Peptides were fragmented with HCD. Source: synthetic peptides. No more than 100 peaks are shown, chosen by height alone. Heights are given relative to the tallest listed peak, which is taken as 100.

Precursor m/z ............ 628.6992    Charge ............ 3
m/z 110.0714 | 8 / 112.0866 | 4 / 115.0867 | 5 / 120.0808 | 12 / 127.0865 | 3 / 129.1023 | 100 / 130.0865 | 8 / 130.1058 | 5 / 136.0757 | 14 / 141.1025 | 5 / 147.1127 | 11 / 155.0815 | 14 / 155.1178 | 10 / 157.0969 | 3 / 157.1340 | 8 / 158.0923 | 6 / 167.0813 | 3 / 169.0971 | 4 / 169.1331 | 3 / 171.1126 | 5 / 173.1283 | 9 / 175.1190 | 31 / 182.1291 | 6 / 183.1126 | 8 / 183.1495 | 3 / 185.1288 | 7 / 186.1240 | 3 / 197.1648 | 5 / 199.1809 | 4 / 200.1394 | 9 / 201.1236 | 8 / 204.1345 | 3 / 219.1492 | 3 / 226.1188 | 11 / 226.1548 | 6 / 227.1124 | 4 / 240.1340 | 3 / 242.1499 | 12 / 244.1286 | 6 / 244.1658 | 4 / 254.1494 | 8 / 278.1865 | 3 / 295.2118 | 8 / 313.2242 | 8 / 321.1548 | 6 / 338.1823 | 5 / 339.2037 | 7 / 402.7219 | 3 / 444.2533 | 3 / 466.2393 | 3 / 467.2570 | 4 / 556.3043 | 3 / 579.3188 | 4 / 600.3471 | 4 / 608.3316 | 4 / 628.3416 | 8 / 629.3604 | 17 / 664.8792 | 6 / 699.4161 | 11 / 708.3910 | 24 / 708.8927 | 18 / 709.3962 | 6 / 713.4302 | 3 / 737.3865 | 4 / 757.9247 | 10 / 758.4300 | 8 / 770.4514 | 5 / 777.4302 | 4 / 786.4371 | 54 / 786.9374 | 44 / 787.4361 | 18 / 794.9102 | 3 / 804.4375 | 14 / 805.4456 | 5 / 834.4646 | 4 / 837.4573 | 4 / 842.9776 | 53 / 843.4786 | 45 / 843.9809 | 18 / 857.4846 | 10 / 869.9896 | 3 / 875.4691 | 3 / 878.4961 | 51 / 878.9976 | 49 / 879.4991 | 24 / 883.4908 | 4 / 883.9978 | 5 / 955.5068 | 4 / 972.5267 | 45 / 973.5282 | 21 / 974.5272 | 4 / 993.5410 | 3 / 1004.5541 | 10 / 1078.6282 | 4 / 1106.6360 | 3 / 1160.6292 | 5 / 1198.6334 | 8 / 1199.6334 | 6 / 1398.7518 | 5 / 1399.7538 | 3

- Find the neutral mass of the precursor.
  Mass (neutral) 1883.076 Da, computed as (m/z − 1.00728) × 3.

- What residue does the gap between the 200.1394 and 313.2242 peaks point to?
  The residue mass of leucine or isoleucine (L/I) is 113.0841, which matches the gap of 113.0848.

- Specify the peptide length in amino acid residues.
  Peptide length = 17 residues.

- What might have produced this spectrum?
    KALGVSLSRPAPQIQYR - 99%

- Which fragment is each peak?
  imm(R-NH3)	112.0866
internal-GV-CO	129.1023
internal-GV-CO isotope	130.1058
imm(Y)	136.0757
internal-PA-CO	141.1025
internal-GV	157.0969
internal-AL-CO	157.1340
y1-NH3	158.0923
internal-PA	169.0971
internal-LG	171.1126
internal-SL-CO	173.1283
y1	175.1190
b2-H2O	182.1291
b2-NH3	183.1126
internal-AL	185.1288
b2	200.1394
internal-SL	201.1236
internal-PQ	226.1188
b5-H2O(2+)	226.1548
internal-QI	242.1499
internal-GVS	244.1286
b3-H2O	295.2118
b3	313.2242
y2-NH3	321.1548
y2	338.1823
internal-PQI	339.2037
y6(2+)	402.7219
internal-SLSR	444.2533
y3	466.2393
y9-NH3(2+)	556.3043
y10(2+)	608.3316
y11(2+)	664.8792
y12(2+)	708.3910
y12(2+) isotope	708.8927
y12(2+) 2nd isotope	709.3962
y13(2+)	757.9247
y13(2+) isotope	758.4300
y14-H2O(2+)	777.4302
y14(2+)	786.4371
y14(2+) isotope	786.9374
y14(2+) 2nd isotope	787.4361
y6	804.4375
y6 isotope	805.4456
y15-NH3(2+)	834.4646
y15(2+)	842.9776
y15(2+) isotope	843.4786
y15(2+) 2nd isotope	843.9809
y16-NH3(2+)	869.9896
y7	875.4691
y16(2+)	878.4961
y16(2+) isotope	878.9976
y16(2+) 2nd isotope	879.4991
y8-NH3	955.5068
y8	972.5267
y8 isotope	973.5282
y8 2nd isotope	974.5272
y10-NH3	1198.6334
y10-NH3 isotope	1199.6334
y12-NH3	1398.7518
y12-NH3 isotope	1399.7538

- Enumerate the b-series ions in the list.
  b2 and b3.

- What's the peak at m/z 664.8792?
  It is y11(2+) at m/z 664.8792: the last 11 residues (LSRPAPQIQYR), charge 2+.